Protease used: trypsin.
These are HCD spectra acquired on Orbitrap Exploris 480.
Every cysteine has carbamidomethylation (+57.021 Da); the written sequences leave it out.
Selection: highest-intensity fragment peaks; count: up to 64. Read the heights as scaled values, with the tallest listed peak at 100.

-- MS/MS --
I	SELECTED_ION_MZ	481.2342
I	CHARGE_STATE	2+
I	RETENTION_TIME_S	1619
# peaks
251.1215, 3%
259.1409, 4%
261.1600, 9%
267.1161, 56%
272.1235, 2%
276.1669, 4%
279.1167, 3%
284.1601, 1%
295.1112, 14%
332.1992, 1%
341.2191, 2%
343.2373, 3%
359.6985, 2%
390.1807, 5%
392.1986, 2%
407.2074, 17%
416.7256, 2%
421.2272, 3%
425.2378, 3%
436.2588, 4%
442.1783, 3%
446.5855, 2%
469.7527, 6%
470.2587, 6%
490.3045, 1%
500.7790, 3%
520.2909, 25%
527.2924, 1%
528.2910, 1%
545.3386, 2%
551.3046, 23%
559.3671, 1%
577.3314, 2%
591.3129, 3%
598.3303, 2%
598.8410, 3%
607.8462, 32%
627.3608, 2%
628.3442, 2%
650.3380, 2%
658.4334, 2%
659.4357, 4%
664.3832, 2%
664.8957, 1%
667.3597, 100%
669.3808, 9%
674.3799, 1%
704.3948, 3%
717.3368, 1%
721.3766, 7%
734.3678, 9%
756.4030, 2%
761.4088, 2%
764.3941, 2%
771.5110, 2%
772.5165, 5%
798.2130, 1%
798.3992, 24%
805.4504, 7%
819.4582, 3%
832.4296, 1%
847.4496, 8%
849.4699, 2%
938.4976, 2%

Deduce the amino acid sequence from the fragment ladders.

A neutral mass of 960.454 Da follows from the precursor at m/z 481.2342 with charge 2+.

y-ion ladder, read starting at the C-terminus, from H2O plus a proton (19.018):
y2 276.1669: +257.1491 = a gap that fits E + K, or R + T (order open)
y3 407.2074: +131.0405 = M
y4 520.2909: +113.0835 = L/I
y5 667.3597: +147.0688 = F
y6 798.3992: +131.0395 = M
Remainder from the last y ion to MH+: 163.06 = Y

Beginning at a proton (1.007), read the b ions from the N-terminus:
b2 295.1112: +294.1039 = a gap that fits F + M(+15.99), or M + Y (order open)
b3 442.1783: +147.0671 = F

From these steps alone: YMFLM<gap 257.1491>. Any L could be I.

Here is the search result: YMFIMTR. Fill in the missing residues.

TR weighs 257.149, for the gap of 257.1491.
Total: 960.456 Da calculated, 960.454 Da from the precursor.

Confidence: confident
Annotated peaks: internal MF-CO 251.1215 | y2-NH3 259.1409 | internal FI 261.1600 | a2 267.1161 | y2 276.1669 | internal MF 279.1167 | b2 295.1112 | y3-NH3 390.1807 | internal MFI 392.1986 | y3 407.2074 | b3 442.1783 | y4 520.2909 | y5-NH3 650.3380 | y5 667.3597 | y6 798.3992